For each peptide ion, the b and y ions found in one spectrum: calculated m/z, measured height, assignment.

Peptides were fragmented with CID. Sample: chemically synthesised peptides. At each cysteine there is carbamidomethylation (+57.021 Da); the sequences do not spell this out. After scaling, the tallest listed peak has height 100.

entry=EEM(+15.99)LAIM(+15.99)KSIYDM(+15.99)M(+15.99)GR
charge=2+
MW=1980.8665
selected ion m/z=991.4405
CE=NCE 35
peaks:
ion 526.2112: 75 y4
ion 590.2490: 25 b5
ion 641.2382: 25 y5
ion 732.3382: 50 y12++
ion 804.3015: 75 y6
ion 850.3685: 25 b7
ion 862.3979: 75 y14++
ion 875.8740: 50 b14++
ion 904.3847: 25 b15++
ion 917.3856: 75 y7
ion 926.9193: 50 y15++
ion 1004.4176: 100 y8
ion 1132.5126: 50 y9
ion 1279.5480: 75 y10
ion 1392.6320: 75 y11
ion 1456.6698: 100 b12
END

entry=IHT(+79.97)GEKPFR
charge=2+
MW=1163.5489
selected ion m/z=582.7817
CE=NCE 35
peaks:
ion 175.1190: 12 y1
ion 251.1503: 92 b2
ion 309.6178: 1 b5++
ion 322.1874: 2 y2
ion 419.2401: 59 y3
ion 422.1917: 3 b7++
ion 432.1643: 42 b3
ion 457.7102: 12 y7++
ion 489.1857: 14 b4
ion 495.7259: 6 b8++
ion 526.2397: 57 y8++
ion 547.3351: 47 y4
ion 618.2283: 29 b5
ion 676.3777: 7 y5
ion 733.3992: 100 y6
ion 746.3233: 29 b6
ion 914.4131: 40 y7
ion 990.4445: 3 b8
END

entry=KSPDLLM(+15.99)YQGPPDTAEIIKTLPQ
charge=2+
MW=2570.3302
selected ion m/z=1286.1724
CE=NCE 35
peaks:
ion 428.2140: 2 b4
ion 586.3559: 4 y5
ion 654.3821: 2 b6
ion 699.4399: 2 y6
ion 801.4175: 2 b7
ion 936.9561: 2 b17++
ion 964.4808: 3 b8
ion 993.4980: 4 b18++
ion 1012.6037: 1 y9
ion 1057.5455: 4 b19++
ion 1092.5394: 9 b9
ion 1108.0693: 13 b20++
ion 1113.6514: 6 y10
ion 1149.5609: 7 b10
ion 1164.6115: 100 b21++
ion 1178.6089: 4 y21++
ion 1213.1378: 5 b22++
ion 1246.6136: 2 b11
ion 1422.7838: 5 y13
ion 1458.6934: 7 b13
ion 1479.8053: 6 y14
ion 1630.7781: 1 b15
ion 1759.8207: 2 b16
ion 1770.9272: 3 y16
ion 1872.9048: 3 b17
ion 1985.9889: 3 b18
END

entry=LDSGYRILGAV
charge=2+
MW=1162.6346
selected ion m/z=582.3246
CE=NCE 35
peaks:
ion 189.1234: 5 y2
ion 229.1183: 10 b2
ion 246.1448: 16 y3
ion 316.1503: 3 b3
ion 359.2289: 11 y4
ion 373.1718: 2 b4
ion 396.2423: 2 y7++
ion 403.2138: 2 b7++
ion 424.7531: 2 y8++
ion 459.7558: 17 b8++
ion 468.2691: 16 y9++
ion 472.3130: 10 y5
ion 488.2665: 5 b9++
ion 523.7851: 100 b10++
ion 525.7825: 13 y10++
ion 536.2351: 11 b5
ion 628.4141: 16 y6
ion 692.3362: 16 b6
ion 791.4774: 21 y7
ion 805.4203: 22 b7
ion 848.4988: 11 y8
ion 918.5043: 86 b8
ion 935.5309: 29 y9
ion 975.5258: 14 b9
ion 1046.5629: 16 b10
ion 1050.5579: 3 y10
END

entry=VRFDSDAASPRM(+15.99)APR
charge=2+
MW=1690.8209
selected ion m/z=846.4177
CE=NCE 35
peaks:
ion 518.2722: 61 b4
ion 720.3311: 78 b6
ion 759.3619: 39 b14++
ion 796.8835: 100 y14++
ion 972.5043: 61 y9
ion 1174.5634: 28 y11
END

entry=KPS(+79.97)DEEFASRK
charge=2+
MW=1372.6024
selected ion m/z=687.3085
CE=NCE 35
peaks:
ion 226.1550: 27 b2
ion 390.2459: 3 y3
ion 393.1534: 1 b3
ion 433.7220: 2 y7++
ion 461.2831: 5 y4
ion 508.1803: 14 b4
ion 574.7346: 100 y9++
ion 608.3515: 17 y5
ion 614.2557: 16 b10++
ion 623.2610: 50 y10++
ion 637.2229: 11 b5
ion 737.3940: 10 y6
ion 766.2655: 7 b6
ion 866.4366: 18 y7
ion 913.3339: 2 b7
ion 981.4636: 12 y8
ion 1148.4619: 24 y9
ion 1245.5148: 3 y10
END

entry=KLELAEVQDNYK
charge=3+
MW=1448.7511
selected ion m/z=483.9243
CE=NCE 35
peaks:
ion 147.1128: 2 y1
ion 242.1863: 2 b2
ion 278.1787: 6 b5++
ion 310.1761: 5 y2
ion 334.1559: 31 y5++
ion 342.7000: 16 b6++
ion 371.2289: 8 b3
ion 383.6901: 43 y6++
ion 392.2342: 60 b7++
ion 424.2191: 5 y3
ion 448.2114: 17 y7++
ion 456.2635: 39 b8++
ion 513.7769: 5 b9++
ion 539.2460: 55 y4
ion 540.2720: 19 y9++
ion 555.3501: 26 b5
ion 570.7984: 5 b10++
ion 604.7933: 2 y10++
ion 652.3301: 12 b11++
ion 661.3353: 4 y11++
ion 667.3046: 99 y5
ion 684.3926: 100 b6
ion 766.3730: 16 y6
ion 783.4611: 18 b7
ion 895.4156: 2 y7
END

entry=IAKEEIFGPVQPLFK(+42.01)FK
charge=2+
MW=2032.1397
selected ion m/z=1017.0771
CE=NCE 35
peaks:
ion 294.1812: 1 y2
ion 313.2234: 1 b3
ion 442.2660: 5 b4
ion 464.2867: 9 y3
ion 571.3086: 9 b5
ion 573.3395: 2 y9++
ion 611.3552: 7 y4
ion 675.3845: 3 y11++
ion 684.3926: 27 b6
ion 724.4392: 1 y5
ion 785.4374: 1 b14++
ion 821.4920: 51 y6
ion 831.4611: 49 b7
ion 860.9691: 2 y14++
ion 870.4902: 6 b15++
ion 888.4825: 37 b8
ion 925.0165: 27 y15++
ion 944.0244: 5 b16++
ion 949.5505: 8 y7
ion 960.5351: 6 y16++
ion 985.5353: 5 b9
ion 1048.6190: 2 y8
ion 1084.6038: 13 b10
ion 1145.6718: 65 y9
ion 1202.6932: 100 y10
ion 1212.6624: 27 b11
ion 1349.7616: 67 y11
ion 1422.7991: 6 b13
ion 1462.8457: 15 y12
ion 1569.8676: 7 b14
ion 1591.8883: 8 y13
ion 1720.9309: 5 y14
ion 1739.9730: 5 b15
END

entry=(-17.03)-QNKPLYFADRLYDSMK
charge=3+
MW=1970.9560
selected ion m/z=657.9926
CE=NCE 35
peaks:
ion 226.0822: 5 b2
ion 354.1772: 1 b3
ion 365.1853: 21 y3
ion 451.2299: 1 b4
ion 456.7340: 5 y7++
ion 480.2122: 2 y4
ion 549.7661: 3 y9++
ion 564.3140: 4 b5
ion 608.8091: 3 b10++
ion 623.3002: 9 y10++
ion 643.2756: 3 y5
ion 665.3511: 1 b11++
ion 704.8319: 14 y11++
ion 727.3774: 4 b6
ion 746.8828: 2 b12++
ion 756.3597: 2 y6
ion 761.3740: 8 y12++
ion 804.3963: 47 b13++
ion 809.9003: 100 y13++
ion 847.9123: 4 b14++
ion 873.9478: 1 y14++
ion 874.4457: 3 b7
ion 912.4608: 2 y7
ion 913.4326: 5 b15++
ion 1060.5098: 3 b9
END

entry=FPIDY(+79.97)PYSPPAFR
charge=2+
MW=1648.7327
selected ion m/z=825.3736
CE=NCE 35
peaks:
ion 245.1284: 2 b2
ion 322.1874: 2 y2
ion 358.2125: 4 b3
ion 393.2245: 1 y3
ion 473.2395: 15 b4
ion 490.2773: 6 y4
ion 587.3300: 99 y5
ion 589.2575: 2 y9++
ion 674.3621: 17 y6
ion 703.3130: 8 y11++
ion 716.2691: 40 b5
ion 751.8394: 43 y12++
ion 813.3219: 2 b6
ion 837.4254: 4 y7
ion 934.4781: 100 y8
ion 976.3852: 6 b7
ion 1063.4172: 16 b8
ion 1160.4700: 3 b9
ion 1177.5078: 30 y9
ion 1292.5348: 38 y10
ion 1328.5599: 1 b11
ion 1405.6188: 14 y11
ion 1475.6283: 2 b12
ion 1502.6715: 1 y12
END

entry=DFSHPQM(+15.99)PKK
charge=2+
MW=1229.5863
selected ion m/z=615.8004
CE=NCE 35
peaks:
ion 263.1026: 1 b2
ion 324.1809: 1 y5++
ion 356.6561: 1 b6++
ion 372.2605: 6 y3
ion 372.7073: 5 y6++
ion 430.1738: 2 b7++
ion 441.2367: 10 y7++
ion 484.7527: 10 y8++
ion 487.1936: 13 b4
ion 519.2960: 3 y4
ion 542.7477: 7 b9++
ion 558.2869: 25 y9++
ion 584.2463: 100 b5
ion 647.3545: 3 y5
ion 712.3049: 4 b6
ion 744.4073: 39 y6
ion 859.3403: 11 b7
ion 881.4662: 2 y7
ion 968.4982: 3 y8
ion 1084.4880: 4 b9
END